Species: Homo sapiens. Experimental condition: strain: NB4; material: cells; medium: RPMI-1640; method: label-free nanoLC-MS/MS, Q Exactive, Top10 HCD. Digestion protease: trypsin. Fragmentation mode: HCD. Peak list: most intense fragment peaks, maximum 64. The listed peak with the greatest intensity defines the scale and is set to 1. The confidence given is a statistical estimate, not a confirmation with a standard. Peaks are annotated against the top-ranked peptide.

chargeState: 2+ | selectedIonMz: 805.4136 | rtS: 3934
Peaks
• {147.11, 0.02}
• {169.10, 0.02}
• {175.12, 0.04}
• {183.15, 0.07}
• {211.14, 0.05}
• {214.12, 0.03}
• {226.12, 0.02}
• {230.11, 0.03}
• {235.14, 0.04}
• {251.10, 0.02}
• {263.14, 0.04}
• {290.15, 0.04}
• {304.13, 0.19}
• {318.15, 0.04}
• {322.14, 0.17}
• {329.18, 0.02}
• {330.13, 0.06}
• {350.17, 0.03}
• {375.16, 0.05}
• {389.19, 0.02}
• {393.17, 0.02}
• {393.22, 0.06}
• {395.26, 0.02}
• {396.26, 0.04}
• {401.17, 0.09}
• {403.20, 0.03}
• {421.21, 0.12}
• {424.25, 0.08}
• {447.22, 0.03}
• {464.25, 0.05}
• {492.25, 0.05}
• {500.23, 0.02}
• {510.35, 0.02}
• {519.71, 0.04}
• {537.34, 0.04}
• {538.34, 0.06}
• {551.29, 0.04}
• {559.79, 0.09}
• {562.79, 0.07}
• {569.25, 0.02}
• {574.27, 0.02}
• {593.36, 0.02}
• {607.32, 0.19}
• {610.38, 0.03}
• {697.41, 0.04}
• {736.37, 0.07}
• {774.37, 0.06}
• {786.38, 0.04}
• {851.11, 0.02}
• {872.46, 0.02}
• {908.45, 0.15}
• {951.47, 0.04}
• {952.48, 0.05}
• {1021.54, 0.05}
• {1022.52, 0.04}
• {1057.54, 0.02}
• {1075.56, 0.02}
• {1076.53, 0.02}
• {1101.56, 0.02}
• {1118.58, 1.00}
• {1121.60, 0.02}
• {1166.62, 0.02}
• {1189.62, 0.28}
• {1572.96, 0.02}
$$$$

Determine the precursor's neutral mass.
With 1.00728 as the proton mass, (m/z − 1.00728) × 2 = 1608.813 Da.

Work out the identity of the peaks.
169.10: internal AP | 175.12: y1 | 183.15: internal PL-CO | 211.14: internal PL | 235.14: internal YV-CO | 251.10: internal SY | 263.14: internal YV | 304.13: b3-H2O | 322.14: b3 | 350.17: internal SYV | 403.20: b4-H2O | 421.21: b4 | 464.25: a5 | 492.25: b5 | 559.79: y10++ | 607.32: y5 | 908.45: y8 | 1021.54: y9 | 1101.56: y10-NH3 | 1118.58: y10 | 1189.62: y11

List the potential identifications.
ASYVAPLTAQ(deam)PATYR (0.99)

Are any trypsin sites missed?
No.

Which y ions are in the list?
y1, y5, y8, y9, y10 and y11.